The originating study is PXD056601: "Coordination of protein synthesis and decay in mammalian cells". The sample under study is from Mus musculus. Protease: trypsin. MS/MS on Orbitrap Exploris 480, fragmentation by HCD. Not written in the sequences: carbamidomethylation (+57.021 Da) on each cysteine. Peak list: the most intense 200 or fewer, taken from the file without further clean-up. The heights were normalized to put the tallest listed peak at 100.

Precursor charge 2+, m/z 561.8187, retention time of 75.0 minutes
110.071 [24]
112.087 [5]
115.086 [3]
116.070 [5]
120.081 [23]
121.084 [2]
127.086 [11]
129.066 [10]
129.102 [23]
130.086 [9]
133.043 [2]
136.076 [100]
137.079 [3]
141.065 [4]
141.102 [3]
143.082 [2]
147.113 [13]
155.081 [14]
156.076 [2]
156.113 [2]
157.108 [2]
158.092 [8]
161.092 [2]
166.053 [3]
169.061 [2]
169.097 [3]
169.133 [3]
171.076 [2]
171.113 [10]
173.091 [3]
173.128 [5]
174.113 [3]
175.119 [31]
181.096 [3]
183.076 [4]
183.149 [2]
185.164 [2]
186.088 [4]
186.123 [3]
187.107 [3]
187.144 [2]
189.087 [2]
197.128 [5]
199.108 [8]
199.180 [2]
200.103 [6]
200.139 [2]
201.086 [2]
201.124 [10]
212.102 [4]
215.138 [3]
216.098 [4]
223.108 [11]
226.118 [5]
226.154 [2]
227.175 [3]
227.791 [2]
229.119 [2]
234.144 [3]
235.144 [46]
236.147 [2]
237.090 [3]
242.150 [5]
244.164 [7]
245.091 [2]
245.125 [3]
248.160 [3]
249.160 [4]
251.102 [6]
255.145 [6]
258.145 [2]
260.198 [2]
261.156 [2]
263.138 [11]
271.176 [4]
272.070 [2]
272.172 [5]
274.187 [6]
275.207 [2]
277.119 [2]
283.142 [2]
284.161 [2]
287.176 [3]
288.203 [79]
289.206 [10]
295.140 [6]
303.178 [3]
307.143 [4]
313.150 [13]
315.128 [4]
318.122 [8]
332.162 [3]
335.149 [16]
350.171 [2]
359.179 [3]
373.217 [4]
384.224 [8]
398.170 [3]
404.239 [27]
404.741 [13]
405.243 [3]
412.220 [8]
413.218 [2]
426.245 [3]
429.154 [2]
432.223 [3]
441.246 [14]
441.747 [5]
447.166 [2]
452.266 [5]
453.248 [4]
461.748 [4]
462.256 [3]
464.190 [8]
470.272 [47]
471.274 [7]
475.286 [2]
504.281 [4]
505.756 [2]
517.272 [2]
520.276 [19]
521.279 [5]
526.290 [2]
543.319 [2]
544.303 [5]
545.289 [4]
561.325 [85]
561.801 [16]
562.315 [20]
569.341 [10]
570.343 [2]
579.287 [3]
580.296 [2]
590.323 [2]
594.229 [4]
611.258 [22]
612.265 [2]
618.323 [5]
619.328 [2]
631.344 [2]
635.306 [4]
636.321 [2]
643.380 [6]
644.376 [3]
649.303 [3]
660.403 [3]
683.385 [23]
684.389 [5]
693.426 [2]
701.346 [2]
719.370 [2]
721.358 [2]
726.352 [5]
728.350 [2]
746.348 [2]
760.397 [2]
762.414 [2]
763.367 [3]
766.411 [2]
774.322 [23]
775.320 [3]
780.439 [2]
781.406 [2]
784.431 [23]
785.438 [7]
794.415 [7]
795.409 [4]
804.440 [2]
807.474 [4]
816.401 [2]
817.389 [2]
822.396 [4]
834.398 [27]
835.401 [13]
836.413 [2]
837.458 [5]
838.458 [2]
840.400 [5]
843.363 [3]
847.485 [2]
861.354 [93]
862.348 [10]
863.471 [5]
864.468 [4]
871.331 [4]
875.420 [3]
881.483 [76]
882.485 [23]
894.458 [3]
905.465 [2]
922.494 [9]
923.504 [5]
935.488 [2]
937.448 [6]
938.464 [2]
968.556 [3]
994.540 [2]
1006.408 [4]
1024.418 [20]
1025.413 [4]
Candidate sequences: {"GALPTNVPTPR": 0.99}
PTMs: none | Formula: C49H83N15O15 | Precursor error: +3.2 ppm | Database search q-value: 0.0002 | Protein match: Cleavage stimulation factor subunit 2 (Cstf2, Q8BIQ5) | Position in protein: 309-319 | Taxon: Mus musculus
Marked peaks:
175.119  y1 +R
272.172  y2 +P
373.217  y3 +T
470.272  y4 +P
569.341  y5 +V
683.385  y6 +N
784.431  y7 +T
881.483  y8 +P
441.246  y8++
129.066  b2 +GA
242.150  b3 +L
157.108  y1-H2O
158.092  y1-NH3
255.145  y2-NH3
452.266  y4-H2O
453.248  y4-NH3
863.471  y8-H2O
295.140  int. PTN-H2O
313.150  int. PTN
412.220  int. PTNV
112.087  R-NH3 immonium
441.747  y8++ iso1
471.274  y4 iso1
570.343  y5 iso1
684.389  y6 iso1
785.438  y7 iso1
864.468  y8-H2O iso1
882.485  y8 iso1